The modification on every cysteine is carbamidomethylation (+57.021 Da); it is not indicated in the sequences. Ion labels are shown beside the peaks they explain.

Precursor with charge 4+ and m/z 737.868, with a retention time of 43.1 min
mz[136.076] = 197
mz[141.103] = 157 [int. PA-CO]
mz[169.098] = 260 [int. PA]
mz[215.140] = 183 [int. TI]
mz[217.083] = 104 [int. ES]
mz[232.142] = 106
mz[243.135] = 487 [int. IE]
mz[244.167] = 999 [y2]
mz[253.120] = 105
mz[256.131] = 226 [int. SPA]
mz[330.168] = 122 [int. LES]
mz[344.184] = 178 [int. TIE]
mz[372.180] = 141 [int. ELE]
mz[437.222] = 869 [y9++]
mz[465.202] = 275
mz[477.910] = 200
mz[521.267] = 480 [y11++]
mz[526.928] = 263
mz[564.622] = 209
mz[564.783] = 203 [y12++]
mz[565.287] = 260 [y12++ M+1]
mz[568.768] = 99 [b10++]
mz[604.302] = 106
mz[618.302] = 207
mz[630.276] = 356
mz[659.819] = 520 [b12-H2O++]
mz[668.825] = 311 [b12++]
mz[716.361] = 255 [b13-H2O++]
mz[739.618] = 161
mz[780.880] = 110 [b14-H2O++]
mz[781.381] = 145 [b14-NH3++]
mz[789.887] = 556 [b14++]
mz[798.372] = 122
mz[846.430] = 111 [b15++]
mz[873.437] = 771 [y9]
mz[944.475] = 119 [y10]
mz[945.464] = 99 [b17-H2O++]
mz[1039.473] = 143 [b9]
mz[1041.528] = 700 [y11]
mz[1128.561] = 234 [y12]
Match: M(+15.99)QVHIQNDGPVTIELESPAPGTATSDPK [strong]
Modifications: oxidation on M1
Elemental formula: C125H202N34O46S
Matched intensity: 79%
Cleavages seen: 10 of 27
Species: Homo sapiens
Residues the ladder does not order: M1-G9, V11-T12, I13-E14, P20-D26, P27-K28

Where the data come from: Sampled organism(s): Homo sapiens. Fragmentation = HCD.